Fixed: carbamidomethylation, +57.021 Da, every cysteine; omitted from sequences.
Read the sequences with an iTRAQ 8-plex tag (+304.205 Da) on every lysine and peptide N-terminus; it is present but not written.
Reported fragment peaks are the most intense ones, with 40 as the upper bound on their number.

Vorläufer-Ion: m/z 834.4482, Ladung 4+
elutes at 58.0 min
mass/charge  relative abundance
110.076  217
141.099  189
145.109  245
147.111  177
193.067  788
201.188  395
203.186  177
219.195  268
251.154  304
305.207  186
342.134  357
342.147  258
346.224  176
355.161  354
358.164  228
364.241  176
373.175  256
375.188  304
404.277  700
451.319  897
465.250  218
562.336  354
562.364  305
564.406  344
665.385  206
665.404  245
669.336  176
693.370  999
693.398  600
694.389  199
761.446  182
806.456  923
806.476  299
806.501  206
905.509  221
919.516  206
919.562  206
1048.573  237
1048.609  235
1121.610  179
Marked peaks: 451.32 = y1 +K, 564.41 = y2 +L, 905.51 = y5 +PED, 1121.61 = y7 +ES, 404.28 = b1 +V, 693.40 = b4 +TGM, 806.48 = b5 +L, 919.56 = b6 +L, 1048.61 = b7 +E, 665.39 = y9-H2O²⁺, 358.16 = internal-EDL
Sequence: VTGMLLEMDQSEVIHLIESPEDLK [fairly confident]
Chemical formula: C132[13C]14H244N34[15N]2O47S2; Calculated monoisotopic mass: 3333.7661 Da; Bond coverage: 9 of 23; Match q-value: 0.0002; Observed mass: 3333.764 Da

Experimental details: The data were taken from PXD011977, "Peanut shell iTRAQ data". The specimen is from Arachis hypogaea. Digestion was done with trypsin. Mass spectrometer used: TripleTOF 5600.